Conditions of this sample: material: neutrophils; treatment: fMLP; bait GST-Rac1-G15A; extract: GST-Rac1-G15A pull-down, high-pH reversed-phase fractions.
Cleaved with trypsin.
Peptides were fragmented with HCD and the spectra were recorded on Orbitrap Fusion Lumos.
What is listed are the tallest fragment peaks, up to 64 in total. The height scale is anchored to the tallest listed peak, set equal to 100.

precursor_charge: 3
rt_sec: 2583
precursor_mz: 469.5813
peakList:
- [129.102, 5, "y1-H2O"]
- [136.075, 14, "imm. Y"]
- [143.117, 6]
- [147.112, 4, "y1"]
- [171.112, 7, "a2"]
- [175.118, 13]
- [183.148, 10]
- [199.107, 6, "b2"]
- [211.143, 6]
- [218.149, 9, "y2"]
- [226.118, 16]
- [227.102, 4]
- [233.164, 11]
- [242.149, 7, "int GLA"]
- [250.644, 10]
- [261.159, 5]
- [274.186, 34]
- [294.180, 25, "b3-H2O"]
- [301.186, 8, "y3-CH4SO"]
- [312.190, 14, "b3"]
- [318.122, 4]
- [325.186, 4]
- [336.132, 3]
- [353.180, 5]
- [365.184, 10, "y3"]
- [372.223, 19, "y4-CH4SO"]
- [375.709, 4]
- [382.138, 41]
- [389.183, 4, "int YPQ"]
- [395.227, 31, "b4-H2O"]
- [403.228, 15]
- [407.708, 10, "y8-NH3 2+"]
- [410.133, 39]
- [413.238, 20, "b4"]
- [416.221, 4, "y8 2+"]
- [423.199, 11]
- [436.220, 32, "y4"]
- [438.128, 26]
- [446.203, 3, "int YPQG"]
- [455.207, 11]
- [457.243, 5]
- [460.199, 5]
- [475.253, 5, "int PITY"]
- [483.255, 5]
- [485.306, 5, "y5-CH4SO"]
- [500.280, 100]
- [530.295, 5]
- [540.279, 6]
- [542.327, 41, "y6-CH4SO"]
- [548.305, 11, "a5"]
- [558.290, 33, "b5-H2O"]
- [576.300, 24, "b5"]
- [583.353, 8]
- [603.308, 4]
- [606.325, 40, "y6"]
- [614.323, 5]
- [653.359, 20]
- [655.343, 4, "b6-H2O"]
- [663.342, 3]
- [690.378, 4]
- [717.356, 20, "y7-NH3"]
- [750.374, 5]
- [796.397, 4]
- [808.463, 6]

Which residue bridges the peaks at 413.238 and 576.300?
Subtraction gives 163.062, which matches the residue mass of tyrosine (Y) (163.063).

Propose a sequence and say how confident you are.
TPITYPQGLAM[+15.9949]AK
Estimated confidence: secure

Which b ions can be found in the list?
b2, b3, b4 and b5.